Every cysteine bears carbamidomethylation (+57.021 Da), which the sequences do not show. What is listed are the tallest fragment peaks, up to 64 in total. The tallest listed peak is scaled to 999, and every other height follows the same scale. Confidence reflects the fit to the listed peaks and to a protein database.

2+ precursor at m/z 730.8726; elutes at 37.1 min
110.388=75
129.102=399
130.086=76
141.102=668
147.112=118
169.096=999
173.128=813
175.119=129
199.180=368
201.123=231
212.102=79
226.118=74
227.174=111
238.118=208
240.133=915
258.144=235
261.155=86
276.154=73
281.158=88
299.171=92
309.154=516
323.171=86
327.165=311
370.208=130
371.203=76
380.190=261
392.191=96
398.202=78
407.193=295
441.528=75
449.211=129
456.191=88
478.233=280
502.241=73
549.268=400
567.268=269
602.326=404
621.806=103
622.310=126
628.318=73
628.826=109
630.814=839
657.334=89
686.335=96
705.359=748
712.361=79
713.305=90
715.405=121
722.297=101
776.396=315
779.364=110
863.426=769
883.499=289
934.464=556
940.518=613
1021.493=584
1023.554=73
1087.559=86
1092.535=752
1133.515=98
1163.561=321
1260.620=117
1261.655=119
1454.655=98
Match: TVPAASASAGVAAMEK
Confidence: 0.99
Modifications: none
Formula: C61H105N17O22S
Error: -2.3 ppm
Explained intensity: 68%
Source protein: Histone H1t (H1-6, P22492)
Location: 4-19
Observed mass: 1459.731 Da
Order taken from the database: T1-V2, G10-V11
Marked peaks:
m/z 147.112: y1
m/z 276.154: y2
m/z 407.193: y3
m/z 478.233: y4
m/z 549.268: y5
m/z 705.359: y7
m/z 776.396: y8
m/z 863.426: y9
m/z 934.464: y10
m/z 1021.493: y11
m/z 1092.535: y12
m/z 1163.561: y13
m/z 1260.620: y14
m/z 630.814: y14++
m/z 201.123: b2
m/z 129.102: y1-H2O
m/z 130.086: y1-NH3
m/z 258.144: y2-H2O
m/z 380.190: y8-NH3++
m/z 502.241: y11-H2O++
m/z 621.806: y14-H2O++
m/z 173.128: a2
m/z 141.102: int. PA-CO
m/z 169.096: int. PA
m/z 240.133: int. PAA
m/z 299.171: int. AGVA
m/z 327.165: int. PAAS
m/z 398.202: int. PAASA
m/z 622.310: y14-H2O++ iso1

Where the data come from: Taxonomy: Homo sapiens. Fragment ions were generated by HCD.